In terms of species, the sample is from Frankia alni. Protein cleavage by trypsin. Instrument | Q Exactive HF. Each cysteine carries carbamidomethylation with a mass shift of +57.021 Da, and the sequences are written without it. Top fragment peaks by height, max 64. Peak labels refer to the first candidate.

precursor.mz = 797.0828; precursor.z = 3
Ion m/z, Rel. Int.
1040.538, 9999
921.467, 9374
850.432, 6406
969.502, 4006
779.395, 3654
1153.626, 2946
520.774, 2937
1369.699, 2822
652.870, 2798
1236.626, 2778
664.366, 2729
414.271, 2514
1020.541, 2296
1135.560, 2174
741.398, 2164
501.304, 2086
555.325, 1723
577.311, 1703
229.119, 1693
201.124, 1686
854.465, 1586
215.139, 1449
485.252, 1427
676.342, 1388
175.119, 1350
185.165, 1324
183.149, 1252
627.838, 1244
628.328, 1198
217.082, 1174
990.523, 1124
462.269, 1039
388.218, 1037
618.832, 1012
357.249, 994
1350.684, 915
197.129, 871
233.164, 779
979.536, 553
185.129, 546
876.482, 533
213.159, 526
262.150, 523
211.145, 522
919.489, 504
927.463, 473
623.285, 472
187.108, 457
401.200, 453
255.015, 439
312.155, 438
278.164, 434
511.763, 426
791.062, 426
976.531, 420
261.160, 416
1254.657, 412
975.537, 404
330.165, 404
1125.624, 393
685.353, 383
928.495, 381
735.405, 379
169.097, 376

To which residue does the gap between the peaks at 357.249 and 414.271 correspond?
Observed 57.022, residue mass 57.021, matched to glycine (G).

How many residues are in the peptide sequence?
The peptide is 22 residues long.

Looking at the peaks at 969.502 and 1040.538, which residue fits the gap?
For a gap of 71.036, the match is alanine (A), with residue mass 71.037.

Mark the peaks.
{"y3 +PLK": 357.249, "y4 +G": 414.271, "y5 +S": 501.304, "y6 +Y": 664.366, "y7 +D": 779.395, "y8 +A": 850.432, "y9 +A": 921.467, "y10 +V": 1020.541, "y11 +D": 1135.560, "y12 +T": 1236.626, "b2 +DL": 229.119, "b6": 741.398, "b7 +L": 854.465, "b8 +D": 969.502, "b8^2": 485.252, "b9 +A": 1040.538, "b9^2": 520.774, "b10 +L": 1153.626, "b10^2": 577.311, "b11 +T": 1254.657, "b11^2": 627.838, "b12 +D": 1369.699, "b12^2": 685.353, "b9-H2O^2": 511.763, "b11-H2O^2": 618.832, "b12-H2O^2": 676.342, "a2": 201.124, "a10": 1125.624, "int(PL-CO)": 183.149, "int(AL)": 185.129, "int(LT-H2O)": 197.129, "int(PL)": 211.145, "int(LT)": 215.139, "int(TD)": 217.082, "int(LTD-H2O)": 312.155, "int(LTD)": 330.165}

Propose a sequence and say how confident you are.
DLLRQDLDALTDVAADYSGPLK (99%)

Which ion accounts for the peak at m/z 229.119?
You are looking at b2 at m/z 229.119, which corresponds to the first 2 residues (DL), charge 1+.

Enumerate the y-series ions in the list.
y3, y4, y5, y6, y7, y8, y9, y10, y11 and y12.

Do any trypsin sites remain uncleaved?
1 missed, following R4.